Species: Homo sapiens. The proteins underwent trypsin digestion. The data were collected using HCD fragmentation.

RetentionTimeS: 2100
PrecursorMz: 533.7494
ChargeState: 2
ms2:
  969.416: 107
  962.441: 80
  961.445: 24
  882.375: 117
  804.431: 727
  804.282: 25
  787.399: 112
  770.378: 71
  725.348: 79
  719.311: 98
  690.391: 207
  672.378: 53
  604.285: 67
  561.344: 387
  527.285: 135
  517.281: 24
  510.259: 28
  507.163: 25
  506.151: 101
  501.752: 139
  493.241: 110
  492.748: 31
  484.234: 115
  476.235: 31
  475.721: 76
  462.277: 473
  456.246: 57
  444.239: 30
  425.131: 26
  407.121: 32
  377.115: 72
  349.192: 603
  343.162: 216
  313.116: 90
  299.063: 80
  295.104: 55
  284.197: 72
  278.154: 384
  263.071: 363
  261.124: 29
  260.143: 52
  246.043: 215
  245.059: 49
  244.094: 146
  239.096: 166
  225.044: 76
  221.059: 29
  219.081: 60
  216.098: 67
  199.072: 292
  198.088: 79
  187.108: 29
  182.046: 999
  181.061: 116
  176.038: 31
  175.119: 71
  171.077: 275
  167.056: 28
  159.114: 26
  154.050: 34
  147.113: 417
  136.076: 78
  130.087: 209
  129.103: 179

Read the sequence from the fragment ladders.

The precursor, m/z 533.7494 with charge state 2+, has neutral mass 1065.484 Da.

Series: y; read from: C-terminus; start: water plus a proton (19.018):
y1 147.113: +128.095 = K
y2 278.154: +131.041 = M
y3 349.192: +71.038 = A
y4 462.277: +113.085 = L/I
y5 561.344: +99.067 = V
y6 690.391: +129.047 = E
y7 804.431: +114.040 = N
Taking the last y ion from MH+ leaves 262.06 = a gap, perhaps D + M(+15.99)

b ladder, read from the N-terminal end, beginning with a proton (1.007):
b2 263.071: +262.064 = a gap, perhaps D + M(+15.99), or M + M
b3 377.115: +114.044 = N

Sequence with mass gaps: (262.064 Da)NEVLAMK. Any L could be I.

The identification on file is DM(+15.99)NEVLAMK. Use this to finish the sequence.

DM(+15.99) weighs 262.062, for the gap of 262.064.
Calculated mass 1065.483 Da; observed 1065.484 Da.

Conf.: firm, 99%
Peak assignments: [(129.103, "y_1-H2O"), (130.087, "y_1-NH3"), (147.113, "y_1"), (199.072, "b_2-CH4SO"), (216.098, "int(NE-CO)"), (244.094, "int(NE)"), (245.059, "b_2-H2O"), (260.143, "y_2-H2O"), (263.071, "b_2"), (278.154, "y_2"), (284.197, "int(VLA)"), (313.116, "b_3-CH4SO"), (343.162, "int(NEV)"), (349.192, "y_3"), (377.115, "b_3"), (444.239, "y_8-CH4SO++"), (456.246, "int(NEVL)"), (462.277, "y_4"), (476.235, "y_8++"), (501.752, "prec-CH4SO++"), (561.344, "y_5"), (672.378, "y_6-H2O"), (690.391, "y_6"), (725.348, "b_7-CH4SO"), (787.399, "y_7-NH3"), (804.431, "y_7")]